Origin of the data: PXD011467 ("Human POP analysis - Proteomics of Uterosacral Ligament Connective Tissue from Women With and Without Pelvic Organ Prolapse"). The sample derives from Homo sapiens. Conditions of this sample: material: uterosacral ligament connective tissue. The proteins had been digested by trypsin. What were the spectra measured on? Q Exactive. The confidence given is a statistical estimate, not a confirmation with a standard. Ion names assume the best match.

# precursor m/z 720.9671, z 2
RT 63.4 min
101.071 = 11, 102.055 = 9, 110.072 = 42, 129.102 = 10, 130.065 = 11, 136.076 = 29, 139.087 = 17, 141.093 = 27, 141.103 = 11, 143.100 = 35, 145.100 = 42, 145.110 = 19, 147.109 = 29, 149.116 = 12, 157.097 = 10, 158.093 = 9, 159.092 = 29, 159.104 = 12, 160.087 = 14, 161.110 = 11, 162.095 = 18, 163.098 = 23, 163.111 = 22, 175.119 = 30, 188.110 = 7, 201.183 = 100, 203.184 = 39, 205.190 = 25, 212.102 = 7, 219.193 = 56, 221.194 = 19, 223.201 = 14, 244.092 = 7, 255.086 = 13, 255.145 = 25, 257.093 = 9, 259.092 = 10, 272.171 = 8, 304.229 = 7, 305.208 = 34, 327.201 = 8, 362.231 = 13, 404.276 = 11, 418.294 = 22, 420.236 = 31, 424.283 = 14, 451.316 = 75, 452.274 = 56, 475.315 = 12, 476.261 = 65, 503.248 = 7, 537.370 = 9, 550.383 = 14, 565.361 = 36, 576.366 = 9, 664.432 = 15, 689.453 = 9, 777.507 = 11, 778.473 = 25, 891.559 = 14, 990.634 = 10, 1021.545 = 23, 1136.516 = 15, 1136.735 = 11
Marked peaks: 451.32 = y1 +K[+304.2054]; 550.38 = y2 +V; 777.51 = y4 +NL; 452.27 = b1 +[+304.2054]-F; 565.36 = b2 +L; 664.43 = b3 +V; 778.47 = b4 +N; 891.56 = b5 +L; 990.63 = b6 +V; 424.28 = a1; 537.37 = a2; 327.20 = int LVN; 305.21 = cleaved tag
Hits:
- [+304.2054]-FLVNLVK[+304.2054] (99%)
Mods: an iTRAQ 8-plex tag on the N-terminus and an iTRAQ 8-plex tag on K7
Theoretical neutral mass: 1439.9325 Da
Matched intensity: 23%
Protein: Afamin (AFM, P43652)
Precursor neutral mass: 1439.920 Da